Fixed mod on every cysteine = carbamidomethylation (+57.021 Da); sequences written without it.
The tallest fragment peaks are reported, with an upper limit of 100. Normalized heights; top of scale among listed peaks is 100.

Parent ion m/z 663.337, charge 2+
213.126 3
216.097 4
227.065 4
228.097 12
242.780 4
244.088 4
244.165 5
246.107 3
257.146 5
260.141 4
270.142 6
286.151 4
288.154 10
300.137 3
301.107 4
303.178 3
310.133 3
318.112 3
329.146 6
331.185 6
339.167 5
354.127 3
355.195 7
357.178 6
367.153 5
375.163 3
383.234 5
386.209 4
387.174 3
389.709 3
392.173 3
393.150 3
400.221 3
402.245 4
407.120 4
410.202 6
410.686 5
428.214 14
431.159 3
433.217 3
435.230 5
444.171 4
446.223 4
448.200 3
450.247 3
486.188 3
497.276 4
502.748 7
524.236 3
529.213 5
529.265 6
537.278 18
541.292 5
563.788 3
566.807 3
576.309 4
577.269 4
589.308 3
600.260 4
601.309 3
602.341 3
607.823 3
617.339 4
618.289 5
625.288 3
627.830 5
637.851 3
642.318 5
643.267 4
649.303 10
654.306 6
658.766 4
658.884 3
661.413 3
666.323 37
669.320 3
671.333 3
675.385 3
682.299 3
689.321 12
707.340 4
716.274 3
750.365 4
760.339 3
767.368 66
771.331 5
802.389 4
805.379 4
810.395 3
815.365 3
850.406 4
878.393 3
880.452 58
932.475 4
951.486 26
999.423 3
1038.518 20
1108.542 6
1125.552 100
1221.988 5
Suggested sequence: TVSSAITESFQR
Certainty: 99%
Mods: none | Matched intensity: 57% | Cleavages seen: 9 of 11 | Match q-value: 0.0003 | Measured neutral mass: 1324.659 Da | Order taken from the database: T1-V2, Q11-R12
Ions assigned:
m/z 228.097: internal SSA-H2O
m/z 246.107: internal SSA
m/z 270.142: b3-H2O
m/z 286.151: y2-NH3
m/z 288.154: b3
m/z 303.178: y2
m/z 357.178: b4-H2O
m/z 428.214: b5-H2O
m/z 433.217: y3-NH3
m/z 446.223: b5
m/z 450.247: y3
m/z 537.278: y4
m/z 541.292: b6-H2O
m/z 649.303: y5-NH3
m/z 666.323: y5
m/z 767.368: y6
m/z 880.452: y7
m/z 951.486: y8
m/z 1038.518: y9
m/z 1108.542: y10-NH3
m/z 1125.552: y10

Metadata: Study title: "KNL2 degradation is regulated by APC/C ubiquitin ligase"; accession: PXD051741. The sample material stems from Arabidopsis thaliana. Sample details: extract: IgG bead affinity purification, in-gel tryptic digest. Protease: trypsin. These spectra were measured on maXis.